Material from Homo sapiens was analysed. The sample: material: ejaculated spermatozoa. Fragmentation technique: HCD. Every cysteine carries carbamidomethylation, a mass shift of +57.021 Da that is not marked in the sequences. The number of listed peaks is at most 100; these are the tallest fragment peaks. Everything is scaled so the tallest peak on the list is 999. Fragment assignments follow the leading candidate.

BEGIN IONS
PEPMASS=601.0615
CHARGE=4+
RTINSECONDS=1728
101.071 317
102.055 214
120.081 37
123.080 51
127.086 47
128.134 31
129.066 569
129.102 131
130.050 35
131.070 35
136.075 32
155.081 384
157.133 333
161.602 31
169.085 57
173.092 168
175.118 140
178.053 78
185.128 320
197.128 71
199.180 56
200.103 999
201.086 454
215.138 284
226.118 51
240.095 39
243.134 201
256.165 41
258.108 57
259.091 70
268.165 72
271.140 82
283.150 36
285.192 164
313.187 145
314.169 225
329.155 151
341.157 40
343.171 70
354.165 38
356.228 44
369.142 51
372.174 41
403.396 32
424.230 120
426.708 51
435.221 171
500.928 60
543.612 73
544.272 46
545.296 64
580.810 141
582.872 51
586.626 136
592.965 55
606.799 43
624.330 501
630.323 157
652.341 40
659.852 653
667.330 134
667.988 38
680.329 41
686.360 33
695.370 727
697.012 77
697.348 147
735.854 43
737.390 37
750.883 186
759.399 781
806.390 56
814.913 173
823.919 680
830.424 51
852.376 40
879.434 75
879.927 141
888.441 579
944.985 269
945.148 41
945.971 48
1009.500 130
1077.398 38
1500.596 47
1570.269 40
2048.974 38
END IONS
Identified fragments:
| m/z | ion |
|---|---|
| 175.118 | y1 |
| 424.230 | y7 2+ |
| 283.150 | y7 3+ |
| 545.296 | y9 2+ |
| 580.810 | y10 2+ |
| 624.330 | y11 2+ |
| 659.852 | y12 2+ |
| 695.370 | y13 2+ |
| 759.399 | y14 2+ |
| 823.919 | y15 2+ |
| 888.441 | y16 2+ |
| 944.985 | y17 2+ |
| 630.323 | y17 3+ |
| 1009.500 | y18 2+ |
| 697.012 | y19 3+ |
| 129.066 | b2 |
| 200.103 | b3 |
| 313.187 | b4 |
| 830.424 | y7-NH3 |
| 686.360 | y13-H2O 2+ |
| 750.883 | y14-NH3 2+ |
| 814.913 | y15-H2O 2+ |
| 879.434 | y16-H2O 2+ |
| 879.927 | y16-NH3 2+ |
| 737.390 | b8-H2O |
| 101.071 | a2 |
| 285.192 | a4 |
| 157.133 | int(AL-CO) |
| 173.092 | int(AE-CO) |
| 185.128 | int(AL) |
| 201.086 | int(AE) |
| 215.138 | int(EL-CO) |
| 243.134 | int(EL) |
| 256.165 | int(AAL) |
| 258.108 | int(EQ) |
| 259.091 | int(EE) |
| 271.140 | int(QAA) |
| 314.169 | int(LAE) |
| 354.165 | int(ELE-H2O) |
| 372.174 | int(ELE) |
| 102.055 | immonium E |
| 120.081 | immonium F |
| 697.348 | y19 3+ isotope |
Top hit: GAALAELEEQAASANKPNFRGTR (0.99)
PTMs: none | Molecular formula: C101H165N33O35 | Monoisotopic mass: 2400.2146 Da | Mass error: +1.0 ppm | Bond coverage: 15 of 22 | Protein's organism: Homo sapiens | Observed mass: 2400.217 Da | Order taken from the database: G1-A2, N15-K16, P17-T22